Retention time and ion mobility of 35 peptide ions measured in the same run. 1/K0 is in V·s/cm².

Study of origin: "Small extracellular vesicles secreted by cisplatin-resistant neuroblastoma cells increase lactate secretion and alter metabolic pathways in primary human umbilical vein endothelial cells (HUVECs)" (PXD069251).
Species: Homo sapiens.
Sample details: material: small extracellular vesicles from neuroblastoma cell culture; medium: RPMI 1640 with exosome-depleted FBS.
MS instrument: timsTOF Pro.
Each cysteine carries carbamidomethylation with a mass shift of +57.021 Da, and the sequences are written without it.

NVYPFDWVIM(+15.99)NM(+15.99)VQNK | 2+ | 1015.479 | 47.9 min | 1.161
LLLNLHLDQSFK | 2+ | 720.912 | 40.7 min | 1.056
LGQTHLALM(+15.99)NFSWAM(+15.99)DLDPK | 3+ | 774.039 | 43.4 min | 0.901
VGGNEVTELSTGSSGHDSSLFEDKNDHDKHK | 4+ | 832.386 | 19.0 min | 0.986
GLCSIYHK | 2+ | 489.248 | 13.6 min | 0.835
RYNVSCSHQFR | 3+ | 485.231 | 10.2 min | 0.780
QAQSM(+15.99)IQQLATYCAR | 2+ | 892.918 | 27.3 min | 1.091
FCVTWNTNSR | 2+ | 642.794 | 27.8 min | 0.939
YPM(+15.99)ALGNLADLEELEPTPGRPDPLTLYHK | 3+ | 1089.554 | 48.1 min | 1.130
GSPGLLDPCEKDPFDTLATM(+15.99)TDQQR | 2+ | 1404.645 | 40.0 min | 1.321
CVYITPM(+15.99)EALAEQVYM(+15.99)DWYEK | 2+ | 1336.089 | 54.4 min | 1.325
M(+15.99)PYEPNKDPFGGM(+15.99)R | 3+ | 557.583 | 18.8 min | 0.850
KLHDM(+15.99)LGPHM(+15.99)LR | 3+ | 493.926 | 10.4 min | 0.828
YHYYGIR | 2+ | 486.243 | 14.6 min | 0.849
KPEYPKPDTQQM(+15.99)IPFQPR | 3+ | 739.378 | 23.3 min | 0.911
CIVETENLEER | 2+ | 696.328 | 22.9 min | 0.976
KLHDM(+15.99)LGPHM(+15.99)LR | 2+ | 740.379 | 10.4 min | 1.023
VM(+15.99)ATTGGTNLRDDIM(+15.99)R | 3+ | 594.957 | 18.1 min | 0.869
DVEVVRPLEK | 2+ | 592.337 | 20.9 min | 0.908
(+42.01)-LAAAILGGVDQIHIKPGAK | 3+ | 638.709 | 41.7 min | 0.924
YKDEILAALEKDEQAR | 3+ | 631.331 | 31.6 min | 0.934
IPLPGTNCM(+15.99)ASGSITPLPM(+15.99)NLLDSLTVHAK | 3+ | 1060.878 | 51.4 min | 1.078
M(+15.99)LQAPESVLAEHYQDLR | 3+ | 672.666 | 34.1 min | 0.949
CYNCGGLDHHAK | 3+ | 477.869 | 8.0 min | 0.788
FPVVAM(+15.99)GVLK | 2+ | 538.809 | 32.8 min | 0.853
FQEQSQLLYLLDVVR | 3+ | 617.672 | 56.6 min | 0.874
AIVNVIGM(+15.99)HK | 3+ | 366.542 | 18.3 min | 0.716
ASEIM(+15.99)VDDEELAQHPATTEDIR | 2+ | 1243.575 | 28.4 min | 1.306
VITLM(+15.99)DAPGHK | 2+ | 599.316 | 16.2 min | 0.923
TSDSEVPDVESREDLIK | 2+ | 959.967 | 26.7 min | 1.124
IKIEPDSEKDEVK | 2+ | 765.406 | 13.3 min | 1.014
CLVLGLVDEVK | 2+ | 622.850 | 42.6 min | 0.951
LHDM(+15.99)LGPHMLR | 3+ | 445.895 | 17.6 min | 0.806
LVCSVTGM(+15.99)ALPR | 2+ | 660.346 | 24.4 min | 0.973
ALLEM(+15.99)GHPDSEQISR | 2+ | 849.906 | 18.4 min | 1.090